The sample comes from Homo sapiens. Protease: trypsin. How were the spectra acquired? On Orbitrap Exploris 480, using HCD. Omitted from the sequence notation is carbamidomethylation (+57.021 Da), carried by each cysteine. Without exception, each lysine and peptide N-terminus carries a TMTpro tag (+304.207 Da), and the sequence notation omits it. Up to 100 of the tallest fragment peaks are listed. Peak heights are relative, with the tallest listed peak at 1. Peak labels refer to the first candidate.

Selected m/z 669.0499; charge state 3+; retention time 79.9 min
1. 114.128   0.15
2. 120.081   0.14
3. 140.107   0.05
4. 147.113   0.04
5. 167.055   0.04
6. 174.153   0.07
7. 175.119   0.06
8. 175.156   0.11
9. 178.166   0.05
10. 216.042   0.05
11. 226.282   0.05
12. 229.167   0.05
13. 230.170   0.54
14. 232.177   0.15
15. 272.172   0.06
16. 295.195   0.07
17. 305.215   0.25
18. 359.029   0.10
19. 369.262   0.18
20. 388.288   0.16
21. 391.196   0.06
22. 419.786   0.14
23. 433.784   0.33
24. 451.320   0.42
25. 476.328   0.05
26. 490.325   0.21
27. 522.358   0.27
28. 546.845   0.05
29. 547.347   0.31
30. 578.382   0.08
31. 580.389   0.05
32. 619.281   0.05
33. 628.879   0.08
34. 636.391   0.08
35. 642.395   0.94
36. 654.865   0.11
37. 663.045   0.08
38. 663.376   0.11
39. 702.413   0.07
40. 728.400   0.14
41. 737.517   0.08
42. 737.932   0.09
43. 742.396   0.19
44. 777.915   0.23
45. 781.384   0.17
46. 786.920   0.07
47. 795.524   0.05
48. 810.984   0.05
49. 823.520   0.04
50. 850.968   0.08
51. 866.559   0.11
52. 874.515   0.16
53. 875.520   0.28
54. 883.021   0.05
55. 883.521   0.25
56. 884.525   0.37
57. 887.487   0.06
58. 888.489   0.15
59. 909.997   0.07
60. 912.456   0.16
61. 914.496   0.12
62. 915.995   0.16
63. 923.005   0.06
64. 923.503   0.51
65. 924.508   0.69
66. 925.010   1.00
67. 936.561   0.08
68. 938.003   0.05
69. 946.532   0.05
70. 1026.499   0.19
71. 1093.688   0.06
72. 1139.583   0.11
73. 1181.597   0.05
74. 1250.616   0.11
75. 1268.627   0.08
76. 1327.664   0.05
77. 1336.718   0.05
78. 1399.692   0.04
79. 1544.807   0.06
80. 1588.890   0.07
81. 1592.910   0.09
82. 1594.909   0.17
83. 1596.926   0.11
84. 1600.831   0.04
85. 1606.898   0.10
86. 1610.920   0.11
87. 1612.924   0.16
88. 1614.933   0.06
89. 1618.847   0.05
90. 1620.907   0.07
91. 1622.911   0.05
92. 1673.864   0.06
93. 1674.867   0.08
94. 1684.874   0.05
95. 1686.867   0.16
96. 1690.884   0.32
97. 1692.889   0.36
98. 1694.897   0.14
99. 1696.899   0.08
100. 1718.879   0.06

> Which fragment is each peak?
451.320 = y1+ +K, 522.358 = y2+ +A, 912.456 = y4+ +Y(ph)F, 1026.499 = y5+ +N, 1139.583 = y6+ +L, 1268.627 = y7+ +E, 737.517 = b1+ +K, 369.262 = b1++, 866.559 = b2+ +E, 433.784 = b2++, 490.325 = b3++ +L, 1093.688 = b4+ +N, 547.347 = b4++, 1336.718 = b5+ +Y(ph), 742.396 = b6++ +F, 777.915 = b7++ +A, 1250.616 = y7-H2O+, 636.391 = prec-H3PO4+++, 663.045 = prec-H2O+++, 663.376 = prec-NH3+++, 120.081 = Imm-F, 216.042 = Imm-Y(ph), 305.215 = intact tag

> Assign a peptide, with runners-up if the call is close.
KELNY(ph)FAK, 0.99

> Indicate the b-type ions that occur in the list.
b1, b2, b3, b4, b5, b6 and b7.

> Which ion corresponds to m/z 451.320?
The ion y1+ gives the peak at m/z 451.320; it corresponds to the last residue (K), charge 1+.

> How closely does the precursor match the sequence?
A theoretical m/z of 669.0495 puts the error at +0.6 ppm.

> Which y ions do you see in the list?
y1, y2, y4, y5, y6 and y7.